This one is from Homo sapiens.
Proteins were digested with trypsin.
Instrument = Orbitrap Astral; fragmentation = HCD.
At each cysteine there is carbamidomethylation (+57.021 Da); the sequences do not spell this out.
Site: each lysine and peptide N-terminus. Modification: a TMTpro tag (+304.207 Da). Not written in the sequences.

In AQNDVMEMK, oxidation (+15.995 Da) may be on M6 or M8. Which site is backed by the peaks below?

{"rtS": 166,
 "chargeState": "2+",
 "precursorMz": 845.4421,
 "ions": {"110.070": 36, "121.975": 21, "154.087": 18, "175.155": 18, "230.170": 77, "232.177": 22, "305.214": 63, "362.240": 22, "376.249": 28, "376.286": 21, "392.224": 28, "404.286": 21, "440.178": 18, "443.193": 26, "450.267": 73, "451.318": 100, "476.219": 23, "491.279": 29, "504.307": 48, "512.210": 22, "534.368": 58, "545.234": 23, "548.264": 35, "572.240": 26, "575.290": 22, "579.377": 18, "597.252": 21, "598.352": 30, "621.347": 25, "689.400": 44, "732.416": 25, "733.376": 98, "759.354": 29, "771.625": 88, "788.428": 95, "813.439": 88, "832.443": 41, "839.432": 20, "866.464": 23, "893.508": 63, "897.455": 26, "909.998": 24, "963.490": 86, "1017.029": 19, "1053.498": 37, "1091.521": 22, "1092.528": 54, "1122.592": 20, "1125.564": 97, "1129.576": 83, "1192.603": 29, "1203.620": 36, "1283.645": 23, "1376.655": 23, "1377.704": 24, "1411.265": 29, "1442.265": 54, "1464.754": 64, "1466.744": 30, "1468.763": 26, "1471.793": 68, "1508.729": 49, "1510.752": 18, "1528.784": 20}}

A fit to y2 at 598.352, b6 at 963.490 and b7 at 1092.528 is obtained with M8 and not with M6. Localized to M8: AQNDVMEM[Oxidation]K.

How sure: 0.99
Assignments: tag ion 305.214, b1 376.249, y1 451.318, b2 504.307, y2 598.352, b4 733.376, precursor-64^2 813.439, b5 832.443, y5-64 893.508, b6 963.490, b7 1092.528